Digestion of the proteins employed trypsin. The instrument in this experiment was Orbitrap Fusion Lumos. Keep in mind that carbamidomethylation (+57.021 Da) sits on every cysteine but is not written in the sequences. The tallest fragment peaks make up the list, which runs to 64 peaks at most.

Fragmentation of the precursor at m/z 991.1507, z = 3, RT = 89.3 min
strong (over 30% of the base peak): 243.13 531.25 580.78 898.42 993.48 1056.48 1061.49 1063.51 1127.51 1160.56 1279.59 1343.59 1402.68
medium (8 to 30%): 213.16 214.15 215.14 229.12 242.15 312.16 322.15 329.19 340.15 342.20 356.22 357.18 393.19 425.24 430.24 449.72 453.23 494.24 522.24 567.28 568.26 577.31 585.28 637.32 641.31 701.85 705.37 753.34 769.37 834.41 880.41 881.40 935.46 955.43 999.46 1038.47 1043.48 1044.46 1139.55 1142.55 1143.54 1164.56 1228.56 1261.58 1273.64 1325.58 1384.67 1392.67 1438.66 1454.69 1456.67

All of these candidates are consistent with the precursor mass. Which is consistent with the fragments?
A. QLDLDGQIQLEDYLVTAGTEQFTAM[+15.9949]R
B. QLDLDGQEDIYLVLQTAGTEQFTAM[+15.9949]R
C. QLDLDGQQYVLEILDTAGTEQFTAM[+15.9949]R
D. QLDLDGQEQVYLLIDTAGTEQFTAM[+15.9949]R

C, QLDLDGQQYVLEILDTAGTEQFTAM[+15.9949]R.

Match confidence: 99%
Peak annotations:
internal VL 213.16
a(2) 214.15
internal LE-CO 215.14
internal LD 229.12
b(2) 242.15
internal LE 243.13
y(5)-H2O^2 312.16
y(2) 322.15
y(3)-CH4SO 329.19
b(3)-NH3 340.15
internal LDL 342.20
internal LEI 356.22
b(3) 357.18
y(3) 393.19
y(4)-CH4SO 430.24
b(4)-NH3 453.23
y(4) 494.24
b(5)-H2O 567.28
b(5)-NH3 568.26
y(5)-CH4SO 577.31
b(5) 585.28
y(5) 641.31
y(6)-CH4SO 705.37
b(7)-NH3 753.34
y(6) 769.37
y(7)-CH4SO 834.41
b(8)-H2O 880.41
b(8)-NH3 881.40
b(8) 898.42
y(8)-CH4SO 935.46
y(8) 999.46
y(9)-H2O 1038.47
b(9)-H2O 1043.48
b(9)-NH3 1044.46
y(9) 1056.48
b(9) 1061.49
y(10)-CH4SO 1063.51
y(10) 1127.51
b(10)-H2O 1142.55
b(10)-NH3 1143.54
b(10) 1160.56
y(11)-CH4SO 1164.56
y(11) 1228.56
b(11) 1273.64
y(12)-CH4SO 1279.59
y(12)-H2O 1325.58
y(12) 1343.59
b(12)-H2O 1384.67
y(13)-CH4SO 1392.67
b(12) 1402.68
y(13)-H2O 1438.66
y(13) 1456.67